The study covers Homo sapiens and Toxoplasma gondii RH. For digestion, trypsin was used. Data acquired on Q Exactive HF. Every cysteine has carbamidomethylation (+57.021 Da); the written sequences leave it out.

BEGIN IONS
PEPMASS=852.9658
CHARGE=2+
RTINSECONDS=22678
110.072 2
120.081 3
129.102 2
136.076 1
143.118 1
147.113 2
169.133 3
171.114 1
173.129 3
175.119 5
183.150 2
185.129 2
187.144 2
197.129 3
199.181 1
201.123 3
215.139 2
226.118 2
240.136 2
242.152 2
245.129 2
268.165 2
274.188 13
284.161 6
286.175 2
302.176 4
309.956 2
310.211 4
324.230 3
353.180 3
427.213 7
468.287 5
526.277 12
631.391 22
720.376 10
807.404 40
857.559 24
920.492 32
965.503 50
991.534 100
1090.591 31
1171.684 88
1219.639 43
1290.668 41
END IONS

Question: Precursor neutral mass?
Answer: 1703.917 Da = 2 × (m/z − 1.00728).

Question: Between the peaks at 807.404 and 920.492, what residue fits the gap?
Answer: Subtraction gives 113.088, which matches the residue mass of leucine or isoleucine (L/I) (113.084).

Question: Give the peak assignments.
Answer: 991.534 = y9; 1219.639 = y11; 1290.668 = y12; 807.404 = y7; 920.492 = y8; 1090.591 = y10; 274.188 = y2; 720.376 = y6; 284.161 = b3-18; 468.287 = b5-18; 175.119 = y1; 302.176 = b3; 197.129 = int(IT-18); 201.123 = b2; 173.129 = a2; 215.139 = int(IT); 185.129 = int(LA); 187.144 = int(IT-28); 268.165 = int(TLA-18); 286.175 = int(TLA); 171.114 = int(VA); 143.118 = int(VA-28)

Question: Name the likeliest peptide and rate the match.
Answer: SITLAEVALSMISDVR, 0.99

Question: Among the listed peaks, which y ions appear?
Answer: y1, y2, y6, y7, y8, y9, y10, y11 and y12.

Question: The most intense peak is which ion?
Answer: That peak, m/z 991.534, is y9: the last 9 residues (ALSMISDVR), charge 1+.